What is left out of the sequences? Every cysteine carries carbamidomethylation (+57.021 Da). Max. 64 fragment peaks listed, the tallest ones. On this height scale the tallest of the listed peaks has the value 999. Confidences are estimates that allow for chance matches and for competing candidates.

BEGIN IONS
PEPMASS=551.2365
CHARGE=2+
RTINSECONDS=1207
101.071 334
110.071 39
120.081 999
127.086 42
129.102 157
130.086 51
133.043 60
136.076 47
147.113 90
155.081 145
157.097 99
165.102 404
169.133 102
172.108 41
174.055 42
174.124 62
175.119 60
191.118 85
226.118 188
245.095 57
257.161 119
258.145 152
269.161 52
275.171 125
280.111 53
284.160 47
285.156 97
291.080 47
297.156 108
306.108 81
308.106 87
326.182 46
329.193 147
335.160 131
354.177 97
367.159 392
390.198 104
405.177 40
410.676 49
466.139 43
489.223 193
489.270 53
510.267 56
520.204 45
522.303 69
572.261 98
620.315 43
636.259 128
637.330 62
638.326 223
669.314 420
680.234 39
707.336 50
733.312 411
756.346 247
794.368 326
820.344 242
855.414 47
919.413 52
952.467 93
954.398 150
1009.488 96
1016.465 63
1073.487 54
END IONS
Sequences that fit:
1. FCSW(diox)VDQK 90%
Backbone bonds with an ion: 7 of 7 | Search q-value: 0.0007 | From protein: Bisphosphoglycerate mutase (Bpgm, P15327) | Residues: 22-29 | Species: Mus musculus | Observed mass: 1100.458 Da
Ion assignments: 120.081 -> immonium F; 101.071 -> immonium Q; 794.368 -> y6; 129.102 -> y1-H2O; 258.145 -> y2-NH3; 954.398 -> y7; 275.171 -> y2; 257.161 -> y2-H2O; 390.198 -> y3; 147.113 -> y1; 308.106 -> b2; 133.043 -> immonium C(cam); 489.270 -> y4; 280.111 -> a2; 130.086 -> y1-NH3; 707.336 -> y5; 520.204 -> int. SW(diox)VD; 466.139 -> int. CSW(diox); 405.177 -> int. SW(diox)V

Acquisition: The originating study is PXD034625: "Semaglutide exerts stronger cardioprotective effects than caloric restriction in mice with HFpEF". The sample under study is from Mus musculus. Recorded for this sample: material: blood plasma. Digest: trypsin. Ions fragmented via HCD.